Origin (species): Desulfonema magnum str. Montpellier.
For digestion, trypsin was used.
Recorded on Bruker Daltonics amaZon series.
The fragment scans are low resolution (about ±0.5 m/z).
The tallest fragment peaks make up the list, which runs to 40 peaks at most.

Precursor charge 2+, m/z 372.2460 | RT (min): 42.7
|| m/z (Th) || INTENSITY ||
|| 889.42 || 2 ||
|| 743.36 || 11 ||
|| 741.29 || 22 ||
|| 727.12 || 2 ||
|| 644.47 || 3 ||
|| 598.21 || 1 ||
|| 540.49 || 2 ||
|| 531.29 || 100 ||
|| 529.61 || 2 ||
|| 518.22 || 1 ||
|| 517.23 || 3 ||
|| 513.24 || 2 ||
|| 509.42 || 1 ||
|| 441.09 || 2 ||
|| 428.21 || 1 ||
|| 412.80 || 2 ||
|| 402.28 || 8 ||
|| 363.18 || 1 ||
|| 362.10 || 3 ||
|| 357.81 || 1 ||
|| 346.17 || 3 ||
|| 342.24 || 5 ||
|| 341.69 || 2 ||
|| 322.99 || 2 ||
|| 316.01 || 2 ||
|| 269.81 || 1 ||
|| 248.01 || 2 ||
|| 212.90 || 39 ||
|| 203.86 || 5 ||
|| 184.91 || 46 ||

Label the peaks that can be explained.
531.29 (y5); 184.91 (a2); 212.90 (b2); 402.28 (y4); 342.24 (b3); 644.47 (y6); 322.99 (y6 2+); 540.49 (b5)

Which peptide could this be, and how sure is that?
VIEVVGK (prob. 0.99)

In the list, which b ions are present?
b2, b3 and b5.

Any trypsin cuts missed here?
No missed sites.